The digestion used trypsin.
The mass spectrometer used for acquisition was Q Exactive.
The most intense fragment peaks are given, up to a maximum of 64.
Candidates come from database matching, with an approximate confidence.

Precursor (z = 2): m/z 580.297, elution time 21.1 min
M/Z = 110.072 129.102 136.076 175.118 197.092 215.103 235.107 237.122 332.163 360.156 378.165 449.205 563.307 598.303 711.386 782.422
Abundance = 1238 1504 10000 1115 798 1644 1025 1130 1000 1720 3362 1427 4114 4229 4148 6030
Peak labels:
ion	m/z
y1 +R	175.12
y5	598.30
y6 +L	711.39
y7 +A	782.42
b2 +(+42.01)-AT	215.10
b3 +Y	378.17
b4 +A	449.21
b2-H2O	197.09
b3-H2O	360.16
int YA	235.11
Imm-H	110.07
Imm-Y	136.08
Possible sequences: {"(+42.01)-ATYALSQAHR": "99%"}
PTMs: acetylation on the N-terminus
Elemental formula: C50H78N16O16
Calculated monoisotopic mass: 1158.5782 Da
Backbone bonds with an ion: 5 of 9
Neutral mass: 1158.579 Da